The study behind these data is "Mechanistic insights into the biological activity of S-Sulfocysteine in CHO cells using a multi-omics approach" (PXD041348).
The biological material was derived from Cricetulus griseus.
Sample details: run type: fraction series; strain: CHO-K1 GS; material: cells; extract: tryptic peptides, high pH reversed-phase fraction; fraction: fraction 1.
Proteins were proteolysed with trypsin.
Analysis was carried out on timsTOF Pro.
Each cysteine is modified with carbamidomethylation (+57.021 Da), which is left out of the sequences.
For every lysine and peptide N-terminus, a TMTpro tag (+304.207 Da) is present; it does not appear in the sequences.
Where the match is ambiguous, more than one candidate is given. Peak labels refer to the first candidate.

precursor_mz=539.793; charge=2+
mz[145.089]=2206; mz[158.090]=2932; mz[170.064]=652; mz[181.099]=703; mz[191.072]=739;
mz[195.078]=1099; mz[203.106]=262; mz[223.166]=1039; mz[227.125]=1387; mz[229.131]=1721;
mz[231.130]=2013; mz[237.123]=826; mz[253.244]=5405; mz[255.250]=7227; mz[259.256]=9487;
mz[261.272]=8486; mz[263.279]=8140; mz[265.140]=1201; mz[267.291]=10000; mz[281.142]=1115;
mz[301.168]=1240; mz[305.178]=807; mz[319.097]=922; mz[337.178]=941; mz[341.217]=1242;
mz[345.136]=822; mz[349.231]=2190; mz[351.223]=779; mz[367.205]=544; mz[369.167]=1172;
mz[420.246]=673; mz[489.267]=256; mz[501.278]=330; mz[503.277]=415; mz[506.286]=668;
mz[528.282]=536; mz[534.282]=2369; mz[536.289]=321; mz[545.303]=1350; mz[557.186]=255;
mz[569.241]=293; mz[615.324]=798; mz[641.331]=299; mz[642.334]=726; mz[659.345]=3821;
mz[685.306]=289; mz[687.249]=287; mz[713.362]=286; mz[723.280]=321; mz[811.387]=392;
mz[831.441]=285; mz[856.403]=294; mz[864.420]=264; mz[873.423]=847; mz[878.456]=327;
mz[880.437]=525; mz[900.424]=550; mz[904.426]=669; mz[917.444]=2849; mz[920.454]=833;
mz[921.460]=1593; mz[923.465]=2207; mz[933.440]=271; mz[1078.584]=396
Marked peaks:
y6: 659.35
y1-NH3: 158.09
b2: 534.28
y2-NH3: 229.13
y5: 545.30
b1: 420.25
a2: 506.29
y5-NH3: 528.28
prec: 1078.58
y6-H2O: 641.33
Putative peptide: DNPTTAR
Probability correct: 70%
Other possibilities: none
Observed mass: 1077.571 Da